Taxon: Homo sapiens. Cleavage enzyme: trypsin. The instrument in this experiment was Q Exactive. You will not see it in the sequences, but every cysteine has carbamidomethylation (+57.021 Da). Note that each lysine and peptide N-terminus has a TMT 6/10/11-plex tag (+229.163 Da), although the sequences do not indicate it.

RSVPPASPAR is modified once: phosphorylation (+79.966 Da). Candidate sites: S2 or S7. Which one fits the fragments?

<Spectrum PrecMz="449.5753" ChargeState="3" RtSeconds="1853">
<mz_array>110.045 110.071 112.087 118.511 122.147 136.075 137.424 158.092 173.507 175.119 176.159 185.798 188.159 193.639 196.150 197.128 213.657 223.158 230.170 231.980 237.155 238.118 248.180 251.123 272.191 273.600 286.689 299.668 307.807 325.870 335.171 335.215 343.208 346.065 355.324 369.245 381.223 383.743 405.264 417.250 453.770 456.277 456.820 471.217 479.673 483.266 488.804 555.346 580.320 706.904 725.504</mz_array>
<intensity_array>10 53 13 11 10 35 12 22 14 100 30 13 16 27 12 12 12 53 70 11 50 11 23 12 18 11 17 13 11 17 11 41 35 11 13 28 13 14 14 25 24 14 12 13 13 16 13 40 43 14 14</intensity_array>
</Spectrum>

The modification sits at S7, so the peptide is RSVPPAS[Phospho]PAR. With the modification on S7 there is a fit to b2++ at 237.155, b3++ at 286.689 and b4++ at 335.215; with it on S2 there is not.

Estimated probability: 0.99
Annotated peaks:
* 175.119 = y1
* 230.170 = tag ion
* 237.155 = b2++
* 580.320 = y6-H3PO4
* 335.215 = b4++
* 555.346 = b3-NH3
* 343.208 = y3
* 193.639 = b1++
* 453.770 = b7-H3PO4++
* 158.092 = y1-NH3
* 286.689 = b3++
* 483.266 = y5-H3PO4
* 456.277 = b2-NH3
* 383.743 = b5++
* 112.087 = imm. R-NH3